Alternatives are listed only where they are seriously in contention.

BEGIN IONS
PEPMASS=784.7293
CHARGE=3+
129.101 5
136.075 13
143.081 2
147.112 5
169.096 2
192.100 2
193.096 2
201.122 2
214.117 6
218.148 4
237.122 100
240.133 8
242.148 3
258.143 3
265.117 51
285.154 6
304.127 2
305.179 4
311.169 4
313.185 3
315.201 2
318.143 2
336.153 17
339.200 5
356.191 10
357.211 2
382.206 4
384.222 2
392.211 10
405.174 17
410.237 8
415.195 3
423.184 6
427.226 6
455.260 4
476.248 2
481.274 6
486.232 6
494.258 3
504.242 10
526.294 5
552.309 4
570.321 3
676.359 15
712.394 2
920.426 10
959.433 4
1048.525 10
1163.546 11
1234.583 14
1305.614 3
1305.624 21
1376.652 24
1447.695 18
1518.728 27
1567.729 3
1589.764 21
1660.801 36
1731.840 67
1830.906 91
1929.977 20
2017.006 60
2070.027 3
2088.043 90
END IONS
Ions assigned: 147.11 = y1, 218.15 = y2, 305.18 = y3, 392.21 = y4, 676.36 = y8, 920.43 = y10, 1048.53 = y11, 1163.55 = y12, 1234.58 = y13, 1305.62 = y14, 1376.65 = y15, 1447.70 = y16, 1518.73 = y17, 1589.76 = y18, 1660.80 = y19, 1731.84 = y20, 1830.91 = y21, 1929.98 = y22, 2017.01 = y23, 2088.04 = y24, 265.12 = b2, 336.15 = b3, 423.18 = b4, 129.10 = y1-H2O, 201.12 = y2-NH3, 2070.03 = y24-H2O, 318.14 = b3-H2O, 405.17 = b4-H2O, 504.24 = b5-H2O, 237.12 = a2, 143.08 = internal AA, 214.12 = internal AAA, 240.13 = internal KE-H2O, 242.15 = internal VAA, 258.14 = internal KE, 285.15 = internal AAAA, 313.19 = internal VAAA, 357.21 = internal ASVV, 136.08 = immonium Y
Best candidate: TYASVVAAAAAAAADKEDGGAVSSAK
Chance of being right: 0.99
Mods: none; Explained intensity: 89%; Bonds covered: 20 of 25

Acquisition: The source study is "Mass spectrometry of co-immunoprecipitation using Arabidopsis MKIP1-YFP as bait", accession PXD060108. Sample source (organism): Arabidopsis thaliana. Experimental condition: strain: Col-0; extract: anti-YFP co-immunoprecipitate. For digestion, trypsin was used. Measured on Q Exactive. Where isotope peaks gave a fragment's charge, it was converted to its singly charged m/z.